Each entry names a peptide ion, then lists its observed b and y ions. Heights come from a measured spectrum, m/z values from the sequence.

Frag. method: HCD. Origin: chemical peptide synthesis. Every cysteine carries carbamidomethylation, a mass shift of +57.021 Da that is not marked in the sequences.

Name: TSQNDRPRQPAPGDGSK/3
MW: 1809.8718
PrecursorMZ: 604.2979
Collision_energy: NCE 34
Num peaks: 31
147.11 20 y1
189.09 4 b2
234.14 9 y2
280.64 1 y6^2
291.17 34 y3
317.15 1 b3
364.68 1 y8^2
406.19 2 y4
431.19 2 b4
463.21 1 y5
478.24 8 b8^2
542.27 10 b9^2
546.22 3 b5
555.29 7 y11^2
560.27 16 y6
590.79 1 b10^2
626.31 15 b11^2
631.30 2 y7
633.34 21 y12^2
674.84 1 b12^2
690.85 2 y13^2
702.32 6 b6
703.35 9 b13^2
728.36 6 y8
747.87 3 y14^2
760.86 100 b14^2
789.37 30 b15^2
811.90 4 y15^2
832.89 27 b16^2
855.42 2 y16^2
955.47 1 b8

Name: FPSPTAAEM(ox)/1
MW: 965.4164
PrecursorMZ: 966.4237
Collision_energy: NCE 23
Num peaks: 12
245.13 3 b2
295.10 3 y2
366.13 3 y3
429.21 2 b4
437.17 5 y4
530.26 17 b5
601.30 45 b6
635.27 94 y6
672.34 62 b7
722.30 41 y7
801.38 100 b8
819.36 18 y8

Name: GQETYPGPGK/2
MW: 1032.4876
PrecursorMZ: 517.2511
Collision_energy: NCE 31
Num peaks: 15
147.11 2 y1
186.09 39 b2
204.13 2 y2
228.13 1 y5^2
301.19 17 y3
309.67 1 y6^2
315.13 5 b3
358.21 12 y4
416.18 2 b4
455.26 100 y5
488.74 1 y9^2
579.24 1 b5
618.32 19 y6
719.37 21 y7
848.41 43 y8

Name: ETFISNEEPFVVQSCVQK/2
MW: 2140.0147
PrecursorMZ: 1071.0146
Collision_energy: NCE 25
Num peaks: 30
147.11 2 y1
231.10 2 b2
275.17 5 y2
374.24 3 y3
378.17 22 b3
491.25 8 b4
534.27 5 y4
578.28 3 b5
596.31 1 y10^2
621.30 17 y5
692.33 2 b6
749.36 28 y6
782.38 1 y13^2
821.37 10 b7
825.89 2 y14^2
848.43 34 y7
882.44 3 y15^2
947.50 11 y8
950.41 14 b8
955.97 3 y16^2
1094.57 4 y9
1191.62 100 y10
1194.53 2 b10
1293.60 4 b11
1320.66 26 y11
1392.67 4 b12
1449.70 13 y12
1563.75 13 y13
1650.78 31 y14
1763.86 3 y15